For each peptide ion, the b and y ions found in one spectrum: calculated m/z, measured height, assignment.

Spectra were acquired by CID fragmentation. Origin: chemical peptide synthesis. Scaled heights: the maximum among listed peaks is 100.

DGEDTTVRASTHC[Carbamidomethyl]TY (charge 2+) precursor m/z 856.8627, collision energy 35
417.125	3	b4+
443.159	15	y3+
498.222	1	y8++
516.733	1	b10++
518.173	2	b5+
547.756	1	y9++
567.257	2	b11++
580.218	22	y4+
598.280	3	y10++
619.221	6	b6+
635.787	15	b12++
648.804	33	y11++
681.266	12	y5+
706.317	20	y12++
715.802	75	b13++
718.289	4	b7+
766.326	62	b14++
768.298	10	y6+
770.838	5	y13++
799.349	100	y14++
839.335	65	y7+
874.390	11	b8+
945.427	13	b9+
995.436	21	y8+
1032.459	21	b10+
1094.505	8	y9+
1133.507	27	b11+
1195.552	9	y10+
1270.566	39	b12+
1296.600	3	y11+
1411.627	1	y12+

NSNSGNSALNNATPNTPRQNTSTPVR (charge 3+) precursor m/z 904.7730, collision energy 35
403.157	1	b4+
574.222	1	b6+
578.315	12	y10++
628.839	8	y11++
660.367	1	y6+
661.254	2	b7+
685.860	3	y12++
732.291	3	b8+
734.387	100	y13++
784.911	31	y14++
820.429	12	y15++
845.375	3	b9+
877.451	18	y16++
934.472	29	y17++
991.014	16	y18++
1026.533	19	y19++
1070.049	16	y20++
1073.461	2	b11+
1077.500	1	b21++
1127.070	13	y21++
1144.498	3	b12+
1155.623	21	y10+
1199.097	22	y23++
1245.545	7	b13+
1256.671	8	y11+
1456.641	1	b15+

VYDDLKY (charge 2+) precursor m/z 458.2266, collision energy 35
182.081	9	y1+
263.139	29	b2+
310.176	3	y2+
367.690	1	b6++
378.166	6	b3+
408.692	2	y6++
423.260	13	y3+
493.193	8	b4+
538.287	7	y4+
606.277	9	b5+
653.314	100	y5+
734.372	11	b6+
816.377	16	y6+

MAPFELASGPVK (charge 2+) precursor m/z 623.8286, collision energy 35
203.085	1	b2+
343.234	2	y3+
400.255	6	y4+
487.287	4	y5+
522.790	100	y10++
558.325	5	y6+
576.249	1	b5+
671.409	2	y7+
689.333	2	b6+
760.370	3	b7+
800.451	2	y8+
847.402	4	b8+
904.423	1	b9+
947.520	1	y9+
1044.572	9	y10+
1100.544	2	b11+

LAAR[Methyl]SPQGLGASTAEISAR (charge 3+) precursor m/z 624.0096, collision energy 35
185.128	1	b2+
246.156	20	y2+
305.687	2	b6++
333.188	31	y3+
369.716	2	b7++
374.203	1	y7++
398.227	9	b8++
417.719	8	y8++
426.282	8	b4+
446.272	38	y4+
453.238	5	y9++
454.769	69	b9++
481.749	11	y10++
483.280	45	b10++
513.314	4	b5+
518.799	100	b11++
538.291	11	y11++
562.315	64	b12++
566.801	9	y12++
575.315	70	y5+
610.367	3	b6+
612.838	54	b13++
630.831	7	y13++
646.352	80	y6+
648.357	51	b14++
679.357	2	y14++
712.878	55	b15++
722.873	3	y15++
738.426	12	b7+
747.400	50	y7+
769.420	62	b16++
795.447	9	b8+
807.932	1	y16++
812.936	90	b17++
834.432	69	y8+
843.450	11	y17++
848.455	12	b18++
878.969	4	y18++
905.469	18	y9+
908.531	17	b9+
962.490	47	y10+
965.553	5	b10+
1036.590	5	b11+
1075.574	1	y11+
1132.596	3	y12+

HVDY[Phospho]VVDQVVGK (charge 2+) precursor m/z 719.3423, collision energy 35
204.134	5	y2+
237.135	26	b2+
303.203	17	y3+
323.182	1	y6++
352.162	9	b3+
372.716	4	y7++
397.168	6	b6++
402.271	9	y4+
454.681	10	b7++
518.710	16	b8++
530.330	41	y5+
568.245	11	b9++
595.191	15	b4+
601.279	5	y10++
617.779	8	b10++
645.357	30	y6+
646.290	11	b11++
650.813	8	y11++
694.260	34	b5+
744.425	17	y7+
793.328	35	b6+
843.493	13	y8+
908.355	62	b7+
1036.414	34	b8+
1086.523	21	y9+
1135.482	45	b9+
1201.550	100	y10+
1234.550	45	b10+
1291.572	15	b11+
1300.618	19	y11+

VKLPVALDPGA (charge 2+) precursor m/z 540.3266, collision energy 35
228.171	12	b2+
244.129	61	y3+
341.255	14	b3+
359.156	75	y4+
438.307	3	b4+
467.292	10	b9++
472.240	8	y5+
490.792	10	y10++
495.803	14	b10++
608.413	15	b6+
642.346	2	y7+
721.497	97	b7+
739.398	31	y8+
836.524	100	b8+
852.483	32	y9+

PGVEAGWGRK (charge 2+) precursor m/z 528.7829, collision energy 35
155.081	12	b2+
254.150	31	b3+
303.214	5	y2+
337.690	31	y6++
360.235	19	y3+
383.193	45	b4+
402.212	7	y7++
451.746	29	y8++
454.230	29	b5+
455.730	29	b9++
480.257	64	y9++
511.251	36	b6+
546.315	31	y4+
603.336	95	y5+
674.373	100	y6+
697.330	7	b7+
803.416	81	y7+
902.484	14	y8+
910.453	12	b9+
959.506	17	y9+

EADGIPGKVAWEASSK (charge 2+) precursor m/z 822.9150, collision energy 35
373.135	2	b4+
384.698	2	b8++
392.214	2	y4+
486.219	5	b5+
503.272	2	y9++
521.257	2	y5+
580.309	22	y11++
636.851	2	y12++
640.294	1	b7+
665.362	12	y13++
707.336	4	y6+
722.875	5	y14++
749.862	2	b15++
758.394	7	y15++
768.389	11	b8+
778.373	9	y7+
867.457	2	b9+
877.441	7	y8+
938.494	1	b10+
1005.536	2	y9+
1062.558	3	y10+
1159.611	100	y11+
1253.616	2	b12+
1498.717	1	b15+

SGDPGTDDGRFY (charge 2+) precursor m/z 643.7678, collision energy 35
260.088	2	b3+
329.150	2	y2+
414.162	1	b5+
514.228	100	y9++
542.272	4	y4+
553.231	5	b11++
571.741	9	y10++
630.237	2	b7+
657.299	4	y5+
745.263	2	b8+
772.326	6	y6+
873.374	2	y7+
930.395	2	y8+
958.386	2	b10+
1027.448	5	y9+

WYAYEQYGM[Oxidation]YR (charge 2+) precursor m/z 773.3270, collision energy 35
338.182	11	y2+
350.150	29	b2+
353.155	1	y5++
417.184	1	y6++
421.187	37	b3+
481.705	2	y7++
485.218	9	y3+
542.239	62	y4+
563.237	2	y8++
584.250	11	b4+
598.756	6	y9++
680.287	5	y10++
705.302	54	y5+
713.293	15	b5+
833.361	53	y6+
841.352	16	b6+
962.404	60	y7+
1004.415	16	b7+
1061.436	6	b8+
1125.467	58	y8+
1196.504	100	y9+
1208.472	5	b9+
1359.567	4	y10+
1371.535	6	b10+

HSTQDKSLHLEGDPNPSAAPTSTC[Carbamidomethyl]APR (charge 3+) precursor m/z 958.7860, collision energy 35
326.146	2	b3+
445.213	2	y8++
449.225	1	b8++
454.204	2	b4+
480.732	1	y9++
503.239	3	y4+
517.754	1	b9++
569.231	13	b5+
574.296	8	b10++
604.287	5	y5+
608.293	21	y12++
638.818	6	b11++
665.314	2	y13++
667.328	5	b12++
691.319	6	y6+
697.326	6	b6+
713.841	64	y14++
724.842	100	b13++
771.354	4	y15++
773.368	6	b14++
784.358	1	b7+
792.367	4	y7+
799.865	2	y16++
830.390	50	b15++
864.386	6	y17++
878.916	6	b16++
889.420	76	y8+
897.442	8	b8+
920.928	7	y18++
922.432	8	b17++
989.458	6	y19++
993.469	56	b19++
1031.494	12	y10+
1034.501	8	b9+
1092.519	1	b21++
1118.526	8	y11+
1136.035	2	b22++
1147.585	5	b10+
1153.563	13	y22++
1215.579	53	y12+
1266.575	2	b24++
1276.628	7	b11+
1302.093	2	b25++
1325.630	8	y25++
1329.622	4	y13+
1350.620	2	b26++
1426.674	48	y14+
1448.676	38	b13+
1598.723	4	y16+
1659.772	1	b15+
1727.765	2	y17+

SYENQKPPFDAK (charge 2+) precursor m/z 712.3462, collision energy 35
218.150	8	y2+
251.103	4	b2+
333.177	3	y3+
380.145	3	b3+
424.201	2	b7++
465.756	2	y8++
480.245	2	y4+
494.188	5	b4+
522.777	9	y9++
546.261	5	b9++
577.298	7	y5+
587.299	13	y10++
603.775	2	b10++
622.247	20	b5+
639.293	2	b11++
668.830	8	y11++
674.351	100	y6+
750.342	7	b6+
802.446	19	y7+
847.394	3	b7+
930.504	4	y8+
944.447	1	b8+
1044.547	7	y9+
1091.516	4	b9+
1173.590	3	y10+
1206.543	35	b10+
1277.580	4	b11+